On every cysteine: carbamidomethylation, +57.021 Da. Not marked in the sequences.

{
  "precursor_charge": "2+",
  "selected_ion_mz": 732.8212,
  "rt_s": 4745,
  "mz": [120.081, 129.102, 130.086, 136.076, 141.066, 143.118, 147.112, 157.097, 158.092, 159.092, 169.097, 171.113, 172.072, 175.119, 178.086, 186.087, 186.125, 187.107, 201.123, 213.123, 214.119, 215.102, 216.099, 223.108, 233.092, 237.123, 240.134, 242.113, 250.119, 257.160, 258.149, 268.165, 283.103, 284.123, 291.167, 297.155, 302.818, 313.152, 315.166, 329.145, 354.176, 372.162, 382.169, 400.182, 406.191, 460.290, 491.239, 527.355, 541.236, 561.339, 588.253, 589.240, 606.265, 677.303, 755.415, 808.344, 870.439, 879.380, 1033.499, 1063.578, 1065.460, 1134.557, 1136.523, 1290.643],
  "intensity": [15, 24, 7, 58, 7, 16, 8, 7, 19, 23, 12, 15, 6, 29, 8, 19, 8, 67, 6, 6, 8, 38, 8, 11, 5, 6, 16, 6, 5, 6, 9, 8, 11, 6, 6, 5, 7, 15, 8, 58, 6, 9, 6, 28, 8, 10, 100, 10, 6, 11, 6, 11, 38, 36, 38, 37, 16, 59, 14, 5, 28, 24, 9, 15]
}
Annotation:
175.119	y1 +R
491.239	y4 +GCV
606.265	y5 +N(+0.98)
677.303	y6 +A
808.344	y7 +M
879.380	y8 +A
1065.460	y9 +W
215.102	b2 +DV
329.145	b3 +N
400.182	b4 +A
158.092	y1-17
257.160	y2-17
589.240	y5-17
382.169	b4-18
187.107	a2
186.087	internal NA
186.125	internal VN-28
214.119	internal VN
159.092	W immonium
Peptide: DVNAWAMAN(+0.98)GCVR
Estimated confidence: very high
Monoisotopic mass: 1463.6286 Da
Share of listed intensity explained: 55%
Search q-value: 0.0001
Protein match: Peptidase (PMI3613, B4EX12)
Position in protein: 98-110
Precursor neutral mass: 1463.628 Da

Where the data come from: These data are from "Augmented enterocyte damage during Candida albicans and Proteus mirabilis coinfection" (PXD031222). Species listed for the study: Candida albicans and Proteus mirabilis HI4320. Sample conditions: strain: HI4320; medium: KBM cell culture medium; treatment: none (unconditioned medium); time: 5 h. Digestion was done with trypsin. Tandem mass spectra were obtained on Q Exactive HF.